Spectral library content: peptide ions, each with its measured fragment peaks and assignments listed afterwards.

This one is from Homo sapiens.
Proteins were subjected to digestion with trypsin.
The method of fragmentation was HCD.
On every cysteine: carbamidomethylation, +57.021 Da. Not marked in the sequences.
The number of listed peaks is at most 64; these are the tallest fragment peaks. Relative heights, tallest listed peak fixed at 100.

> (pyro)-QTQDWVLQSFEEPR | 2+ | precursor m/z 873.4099
122.340 5
133.086 9
160.556 7
230.706 8
239.096 8
272.171 86 y2
277.364 9
283.263 20
299.063 14
309.277 13
313.030 11
355.071 100
359.028 42
401.214 19 y3
429.091 86
456.175 24 b4
535.246 14
614.258 16 a5
642.255 59 b5
741.326 39 b6
764.356 39 y6
892.420 14 y7
1005.510 53 y8
1106.203 13
P(correct): 0.99

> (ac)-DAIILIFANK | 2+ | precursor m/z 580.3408
110.071 6
120.080 47 imm F
129.102 35 y1-18
130.050 5 a1
130.086 18 y1-17
136.075 5
143.117 8
147.113 40 y1
169.060 4
175.119 5
183.076 4
193.049 3
199.180 12 internal II-28
201.087 67 a2
208.144 7
211.071 10 b2-18
226.118 7
227.175 20 internal II
229.081 100 b2
233.165 6
236.139 6
244.129 6 y2-17
261.155 20 y2
276.170 6
294.180 37
314.171 14 a3
321.227 9
332.193 18 y3
333.154 5 internal FAN
340.258 7 internal IIL
342.165 28 b3
349.223 13
374.243 4 internal LIF
407.264 4
445.280 11 internal LIFA
455.248 6 b4
462.232 4 y4-17
479.260 29 y4
484.290 10
512.286 19
558.365 3
592.345 12 y5
613.334 12
641.328 81
705.429 22 y6
708.968 3
726.417 22
744.737 3
754.412 80
818.512 39 y7
839.500 10
867.495 26
1014.566 4
P(correct): 0.95